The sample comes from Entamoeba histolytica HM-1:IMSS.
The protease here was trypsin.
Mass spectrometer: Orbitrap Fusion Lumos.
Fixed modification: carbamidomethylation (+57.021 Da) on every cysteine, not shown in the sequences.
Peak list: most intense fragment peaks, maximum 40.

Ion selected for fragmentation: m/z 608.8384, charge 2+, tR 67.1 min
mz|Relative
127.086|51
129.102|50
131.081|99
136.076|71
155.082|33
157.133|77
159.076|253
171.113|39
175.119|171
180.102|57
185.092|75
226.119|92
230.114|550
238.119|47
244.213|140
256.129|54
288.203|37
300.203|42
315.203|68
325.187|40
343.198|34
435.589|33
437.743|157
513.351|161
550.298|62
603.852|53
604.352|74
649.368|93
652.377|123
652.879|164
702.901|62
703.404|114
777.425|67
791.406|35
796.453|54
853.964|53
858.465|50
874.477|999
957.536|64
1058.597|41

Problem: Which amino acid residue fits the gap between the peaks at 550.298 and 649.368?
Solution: Peak-to-peak difference 99.070; matches valine (V), residue mass 99.068.

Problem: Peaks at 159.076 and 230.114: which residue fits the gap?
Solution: The peaks are 71.038 apart, matching alanine (A) with residue mass 71.037.

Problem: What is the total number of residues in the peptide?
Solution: It contains 11 residues.

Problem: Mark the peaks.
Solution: 175.119 y(1), 550.298 y(4), 649.368 y(5), 325.187 y(5)²⁺, 777.425 y(6), 874.477 y(7), 437.743 y(7)²⁺, 1058.597 y(9), 159.076 b(2), 230.114 b(3), 343.198 b(4), 131.081 a(2), 315.203 a(4), 226.119 int. PQ

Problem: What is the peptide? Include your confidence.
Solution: SAAIPQVFLDR
Confidence: confident, 99%

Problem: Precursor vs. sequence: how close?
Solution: We calculate m/z 608.8379, so the error is +0.9 ppm.

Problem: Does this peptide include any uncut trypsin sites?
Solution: None present.

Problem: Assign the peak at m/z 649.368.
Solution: It is y(5) at m/z 649.368: the last 5 residues (VFLDR), charge 1+.